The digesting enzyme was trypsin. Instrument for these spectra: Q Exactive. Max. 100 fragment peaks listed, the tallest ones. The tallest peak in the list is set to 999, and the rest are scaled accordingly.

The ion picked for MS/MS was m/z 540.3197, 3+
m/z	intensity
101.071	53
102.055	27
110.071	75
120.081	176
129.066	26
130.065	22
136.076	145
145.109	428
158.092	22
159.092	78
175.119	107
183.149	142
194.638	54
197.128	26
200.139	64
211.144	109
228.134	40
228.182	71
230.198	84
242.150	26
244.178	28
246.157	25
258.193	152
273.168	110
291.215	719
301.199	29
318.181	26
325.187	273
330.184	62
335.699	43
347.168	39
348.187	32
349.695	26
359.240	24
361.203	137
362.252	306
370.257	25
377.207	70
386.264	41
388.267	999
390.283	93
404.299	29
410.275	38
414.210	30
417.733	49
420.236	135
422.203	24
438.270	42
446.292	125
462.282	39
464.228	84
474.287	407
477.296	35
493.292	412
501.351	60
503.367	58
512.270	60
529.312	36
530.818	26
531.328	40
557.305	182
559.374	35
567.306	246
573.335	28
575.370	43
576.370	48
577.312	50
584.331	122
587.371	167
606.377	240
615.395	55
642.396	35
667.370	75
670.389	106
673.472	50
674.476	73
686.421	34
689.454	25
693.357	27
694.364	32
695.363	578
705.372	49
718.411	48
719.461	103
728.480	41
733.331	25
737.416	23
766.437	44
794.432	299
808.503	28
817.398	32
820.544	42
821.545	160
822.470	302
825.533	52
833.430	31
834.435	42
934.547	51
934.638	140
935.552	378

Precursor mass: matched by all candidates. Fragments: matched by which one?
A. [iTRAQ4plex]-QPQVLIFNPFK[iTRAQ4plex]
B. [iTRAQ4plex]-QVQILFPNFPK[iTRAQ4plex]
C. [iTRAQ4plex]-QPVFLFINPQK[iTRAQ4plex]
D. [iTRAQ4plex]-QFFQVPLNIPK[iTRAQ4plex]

Choice D ([iTRAQ4plex]-QFFQVPLNIPK[iTRAQ4plex]). Matched fragment ions of the b and y series: 3 for A, 5 for B, 2 for C and 12 for D.

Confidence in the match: probable, 90%
Explained peaks: 388.267 y2; 291.215 y1; 695.363 b4; 145.109 cleaved tag; 794.432 b5; 325.187 QVP internal; 567.306 b3; 120.081 imm. F; 420.236 b2; 273.168 b1; 667.370 a4; 501.351 y3; 615.395 y4; 194.638 y2^2; 101.071 imm. Q; 825.533 y6; 766.437 a5; 438.270 QVPL internal; 728.480 y5; 808.503 y6-17; 370.257 y2-18